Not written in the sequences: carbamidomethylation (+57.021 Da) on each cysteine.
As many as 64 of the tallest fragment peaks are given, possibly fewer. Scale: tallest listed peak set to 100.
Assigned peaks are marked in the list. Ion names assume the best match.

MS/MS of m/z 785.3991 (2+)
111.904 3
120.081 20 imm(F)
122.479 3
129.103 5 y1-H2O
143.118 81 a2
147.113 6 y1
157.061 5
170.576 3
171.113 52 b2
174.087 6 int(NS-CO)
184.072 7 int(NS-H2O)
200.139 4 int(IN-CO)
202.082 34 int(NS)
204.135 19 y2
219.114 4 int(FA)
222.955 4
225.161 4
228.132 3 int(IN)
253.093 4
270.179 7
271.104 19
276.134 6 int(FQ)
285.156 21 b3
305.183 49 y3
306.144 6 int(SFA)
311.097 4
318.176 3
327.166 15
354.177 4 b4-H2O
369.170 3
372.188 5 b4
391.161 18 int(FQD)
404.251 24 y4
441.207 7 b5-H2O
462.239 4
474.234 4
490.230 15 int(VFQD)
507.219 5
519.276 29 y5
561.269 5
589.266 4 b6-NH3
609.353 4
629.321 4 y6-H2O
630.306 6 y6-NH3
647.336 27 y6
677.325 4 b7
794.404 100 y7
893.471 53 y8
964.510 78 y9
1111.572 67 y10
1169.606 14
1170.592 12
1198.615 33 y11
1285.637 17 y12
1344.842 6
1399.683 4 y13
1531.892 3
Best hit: GINSSFAVFQDVTGK - 0.99
Modified residues: none
Mass error: +0.1 ppm
Share of listed intensity explained: 86%
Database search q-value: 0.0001
Source protein: Ketol-acid reductoisomerase, mitochondrial (BJF96_g7234, A0A2J8BXJ1)
Location: 219-233
Order not fixed by the main ion series: G1-I2

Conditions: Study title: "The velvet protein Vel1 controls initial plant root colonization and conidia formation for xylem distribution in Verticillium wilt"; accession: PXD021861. The sample was prepared from Verticillium dahliae JR2. Experimental condition: strain: JR2; material: mycelium; medium: potato dextrose medium; time: 72 h growth; extract: GFP-Trap affinity pull-down. Proteins were proteolysed with trypsin. What were the spectra measured on? Q Exactive HF. Fragments with a clear isotope pattern were recalculated as singly charged ions.